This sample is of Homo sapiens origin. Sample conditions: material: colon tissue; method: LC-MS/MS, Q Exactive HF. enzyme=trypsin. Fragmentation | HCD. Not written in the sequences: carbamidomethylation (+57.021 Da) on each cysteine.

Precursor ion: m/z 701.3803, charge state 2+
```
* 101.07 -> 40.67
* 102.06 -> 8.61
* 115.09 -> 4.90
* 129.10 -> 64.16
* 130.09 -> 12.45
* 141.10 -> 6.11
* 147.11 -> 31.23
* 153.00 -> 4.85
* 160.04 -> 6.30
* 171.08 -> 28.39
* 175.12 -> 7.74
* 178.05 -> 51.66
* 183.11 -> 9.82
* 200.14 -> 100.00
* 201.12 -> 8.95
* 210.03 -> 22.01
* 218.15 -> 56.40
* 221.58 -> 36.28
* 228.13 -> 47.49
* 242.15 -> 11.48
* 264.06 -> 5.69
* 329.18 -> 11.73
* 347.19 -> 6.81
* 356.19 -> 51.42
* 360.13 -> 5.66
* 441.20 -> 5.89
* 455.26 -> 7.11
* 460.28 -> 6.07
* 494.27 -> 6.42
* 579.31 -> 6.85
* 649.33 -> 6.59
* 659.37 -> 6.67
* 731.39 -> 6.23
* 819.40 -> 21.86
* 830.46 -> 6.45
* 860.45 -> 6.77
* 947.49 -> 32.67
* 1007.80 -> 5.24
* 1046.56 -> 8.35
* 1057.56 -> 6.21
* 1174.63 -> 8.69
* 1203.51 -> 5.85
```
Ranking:
  NLQVKCAQIEAK 99%
Formula: C59H104N18O19S; Calculated monoisotopic mass: 1400.7446 Da; Share of listed intensity explained: 70%; Bonds covered: 9 of 11; Species: Homo sapiens; Observed mass: 1400.746 Da; Order taken from the database: N1-L2, A7-Q8
Fragment annotation: [(200.14, "a2+"), (129.10, "y1-H2O+"), (218.15, "y2+"), (356.19, "b3+"), (228.13, "b2+"), (101.07, "imm. Q"), (947.49, "y8+"), (147.11, "y1+"), (819.40, "y7+"), (130.09, "y1-NH3+"), (329.18, "y3-H2O+"), (242.15, "int. LQ"), (201.12, "y2-NH3+"), (1174.63, "y10+"), (102.06, "imm. E"), (1046.56, "y9+"), (455.26, "b4+"), (579.31, "y10-NH3++"), (347.19, "y3+"), (659.37, "y6+"), (460.28, "y4+"), (360.13, "int. CAQ")]